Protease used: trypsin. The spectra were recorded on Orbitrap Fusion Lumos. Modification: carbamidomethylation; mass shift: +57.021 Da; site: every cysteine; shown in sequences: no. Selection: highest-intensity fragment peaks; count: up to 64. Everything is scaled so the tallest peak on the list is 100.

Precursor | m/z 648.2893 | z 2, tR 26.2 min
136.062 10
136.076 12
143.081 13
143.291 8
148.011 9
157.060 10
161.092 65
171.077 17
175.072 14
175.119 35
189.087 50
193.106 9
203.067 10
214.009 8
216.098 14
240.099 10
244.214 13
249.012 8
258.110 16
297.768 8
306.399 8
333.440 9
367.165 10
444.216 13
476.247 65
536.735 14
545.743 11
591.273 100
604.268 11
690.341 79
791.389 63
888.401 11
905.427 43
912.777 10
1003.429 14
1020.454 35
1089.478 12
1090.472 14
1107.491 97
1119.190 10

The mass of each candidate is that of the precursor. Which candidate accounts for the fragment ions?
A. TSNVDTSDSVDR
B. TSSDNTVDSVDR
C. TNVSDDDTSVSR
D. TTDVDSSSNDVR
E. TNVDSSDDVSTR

Best fit: B

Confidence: near certain
Assignments: {"175.119": "y1+", "476.247": "y4+", "591.273": "y5+", "690.341": "y6+", "791.389": "y7+", "905.427": "y8+", "1020.454": "y9+", "1107.491": "y10+", "189.087": "b2+", "888.401": "y8-NH3+", "444.216": "y8-H2O++", "1003.429": "y9-NH3+", "1089.478": "y10-H2O+", "1090.472": "y10-NH3+", "171.077": "b2-H2O+", "258.110": "b3-H2O+", "161.092": "a2+", "157.060": "int. SS-H2O", "175.072": "int. SS", "203.067": "int. SD", "216.098": "int. NT"}